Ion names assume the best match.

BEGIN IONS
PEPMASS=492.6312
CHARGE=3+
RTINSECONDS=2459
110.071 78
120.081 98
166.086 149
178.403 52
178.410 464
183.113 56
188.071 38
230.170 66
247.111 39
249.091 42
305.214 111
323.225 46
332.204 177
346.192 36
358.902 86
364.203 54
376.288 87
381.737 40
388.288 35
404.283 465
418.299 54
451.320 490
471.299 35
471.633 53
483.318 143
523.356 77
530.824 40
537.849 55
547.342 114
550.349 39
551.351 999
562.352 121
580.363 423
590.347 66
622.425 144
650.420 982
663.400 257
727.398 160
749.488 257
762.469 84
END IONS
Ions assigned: 120.081 is imm. F; 247.111 is int(VM[+15.9949]); 305.214 is cleaved tag; 332.204 is y3-CH4SO²⁺; 364.203 is y3²⁺; 376.288 is a1; 404.283 is b1; 451.320 is y1; 471.299 is prec-CH4SO³⁺; 471.633 is prec-CH4SO³⁺ 13C; 523.356 is a2; 551.351 is b2; 562.352 is y2-H2O; 580.363 is y2; 622.425 is a3; 650.420 is b3; 663.400 is y3-CH4SO; 727.398 is y3; 749.488 is b4; 762.469 is y4-CH4SO
Interpretation: [+304.2071]-VFVVM[+15.9949]EK[+304.2071]
Conf.: 99%
Other contenders: none found
Molecular formula: C56[13C]14H116N10[15N]4O17S
Calculated monoisotopic mass: 1474.8715 Da
Cleavages seen: 6 of 6
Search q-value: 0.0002
Measured neutral mass: 1474.872 Da

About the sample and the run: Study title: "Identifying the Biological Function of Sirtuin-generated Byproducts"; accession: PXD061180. The sample comes from Homo sapiens. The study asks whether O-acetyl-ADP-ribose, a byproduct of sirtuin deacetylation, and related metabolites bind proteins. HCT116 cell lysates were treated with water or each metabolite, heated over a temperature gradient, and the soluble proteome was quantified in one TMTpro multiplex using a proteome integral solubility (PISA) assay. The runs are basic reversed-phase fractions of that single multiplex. Experimental condition: strain: HCT116; material: cell lysate; extract: soluble fraction after 48-58 °C heat gradient; multiplexed treatments: water control, O-acetyl-ADP-ribose, ADP-ribose, nicotinamide, NAD, AMP (1 mM each). Digestion of the proteins employed trypsin. Instrument: Orbitrap Fusion Lumos; fragmentation: HCD.